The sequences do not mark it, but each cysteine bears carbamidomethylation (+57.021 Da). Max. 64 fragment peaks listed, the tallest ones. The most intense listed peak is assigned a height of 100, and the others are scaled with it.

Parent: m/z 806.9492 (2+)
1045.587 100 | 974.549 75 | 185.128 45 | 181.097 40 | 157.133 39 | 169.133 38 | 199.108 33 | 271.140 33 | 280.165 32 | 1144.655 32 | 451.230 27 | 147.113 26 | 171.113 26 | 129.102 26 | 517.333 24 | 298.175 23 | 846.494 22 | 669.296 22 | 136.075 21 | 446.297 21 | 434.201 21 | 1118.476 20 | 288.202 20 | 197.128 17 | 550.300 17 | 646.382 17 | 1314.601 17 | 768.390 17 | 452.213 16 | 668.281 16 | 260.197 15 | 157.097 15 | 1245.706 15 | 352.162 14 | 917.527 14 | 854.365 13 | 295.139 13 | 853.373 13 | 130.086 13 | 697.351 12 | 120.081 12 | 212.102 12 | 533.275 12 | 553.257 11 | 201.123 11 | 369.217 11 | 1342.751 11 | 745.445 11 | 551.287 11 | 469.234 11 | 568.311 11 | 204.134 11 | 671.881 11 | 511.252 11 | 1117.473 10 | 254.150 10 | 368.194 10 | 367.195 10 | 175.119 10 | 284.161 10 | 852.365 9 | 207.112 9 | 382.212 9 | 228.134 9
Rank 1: none found

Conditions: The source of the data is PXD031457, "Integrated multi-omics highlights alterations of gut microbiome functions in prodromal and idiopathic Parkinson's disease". Conditions of this sample: organism: human gut metagenome; material: feces. Digestion protease: trypsin. Spectrometer: Q Exactive HF.